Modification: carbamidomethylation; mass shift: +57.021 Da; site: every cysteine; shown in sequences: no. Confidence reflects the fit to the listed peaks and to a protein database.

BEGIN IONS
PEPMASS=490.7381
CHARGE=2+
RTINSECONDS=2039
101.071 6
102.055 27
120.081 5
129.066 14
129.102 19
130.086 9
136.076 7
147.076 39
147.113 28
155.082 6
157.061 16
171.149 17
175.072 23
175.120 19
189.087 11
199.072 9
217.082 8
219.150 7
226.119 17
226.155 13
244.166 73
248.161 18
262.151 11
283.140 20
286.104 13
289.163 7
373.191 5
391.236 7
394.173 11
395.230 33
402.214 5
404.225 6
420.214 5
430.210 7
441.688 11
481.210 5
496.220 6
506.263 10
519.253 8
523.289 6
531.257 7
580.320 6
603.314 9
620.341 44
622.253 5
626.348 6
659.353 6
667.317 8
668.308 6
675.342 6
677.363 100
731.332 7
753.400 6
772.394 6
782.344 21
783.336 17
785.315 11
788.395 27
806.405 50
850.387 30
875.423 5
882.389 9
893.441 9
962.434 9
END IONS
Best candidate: SSEGPQFTK
Chance of being right: 0.99
Molecular formula: C42H65N11O16 | Calculated mass: 979.4611 Da | Mass error: +0.6 ppm | Matched intensity: 61% | Source protein: Uncharacterized protein (g.37678, A0A1B6F2Y0) | Protein positions: 113-121 | Observed mass: 979.462 Da | Stretches of unproven order: none
Ions assigned:
101.071  immonium Q
102.055  immonium E
120.081  immonium F
129.102  y1-H2O
130.086  y1-NH3
147.076  a2
147.113  y1
155.082  internal GP
157.061  b2-H2O
175.072  b2
189.087  internal SE-CO
199.072  internal SE-H2O
217.082  internal SE
226.119  internal PQ
248.161  y2
262.151  y4++
283.140  internal GPQ
286.104  b3-H2O
395.230  y3
430.210  internal GPQF
506.263  y4-NH3
523.289  y4
603.314  y5-NH3
620.341  y5
659.353  y6-H2O
677.363  y6
788.395  y7-H2O
806.405  y7
875.423  y8-H2O
893.441  y8

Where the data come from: Recorded for this sample: organism: Cuerna striata; material: spermatostyles (pooled from several males); extract: SDS-PAGE gel slice, in-gel tryptic digest; fraction: gel slice 2. Digested with trypsin. The instrument was Orbitrap Fusion Lumos.